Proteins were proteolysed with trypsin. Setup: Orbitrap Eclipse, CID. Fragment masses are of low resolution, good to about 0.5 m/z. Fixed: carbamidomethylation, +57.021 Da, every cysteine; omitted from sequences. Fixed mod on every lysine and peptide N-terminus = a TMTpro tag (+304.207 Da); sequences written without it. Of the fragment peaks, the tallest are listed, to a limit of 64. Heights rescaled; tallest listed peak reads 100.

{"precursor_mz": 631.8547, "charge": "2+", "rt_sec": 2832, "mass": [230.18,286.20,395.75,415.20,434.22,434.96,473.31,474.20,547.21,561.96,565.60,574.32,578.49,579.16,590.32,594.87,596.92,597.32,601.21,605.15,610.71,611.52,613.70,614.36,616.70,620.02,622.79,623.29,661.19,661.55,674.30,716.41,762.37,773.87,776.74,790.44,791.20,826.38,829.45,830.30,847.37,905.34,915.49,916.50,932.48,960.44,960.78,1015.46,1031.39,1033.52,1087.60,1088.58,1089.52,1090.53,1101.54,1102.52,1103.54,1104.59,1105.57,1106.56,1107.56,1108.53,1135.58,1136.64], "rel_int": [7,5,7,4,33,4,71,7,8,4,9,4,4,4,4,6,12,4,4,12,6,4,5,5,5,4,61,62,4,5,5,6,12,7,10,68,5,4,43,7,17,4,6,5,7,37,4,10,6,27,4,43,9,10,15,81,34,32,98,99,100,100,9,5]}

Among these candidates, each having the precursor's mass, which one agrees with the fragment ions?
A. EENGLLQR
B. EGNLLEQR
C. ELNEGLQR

(C)

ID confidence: 99%
Peak identities: 286.20 -> y2-NH3, 415.20 -> y7^2, 434.22 -> b1, 473.31 -> y4, 474.20 -> y4+i, 547.21 -> b2, 622.79 -> prec-H2O^2, 716.41 -> y6, 762.37 -> a4, 790.44 -> b4, 829.45 -> y7, 830.30 -> y7+i, 847.37 -> b5, 932.48 -> a6, 960.44 -> b6, 1088.58 -> b7, 1089.52 -> b7+i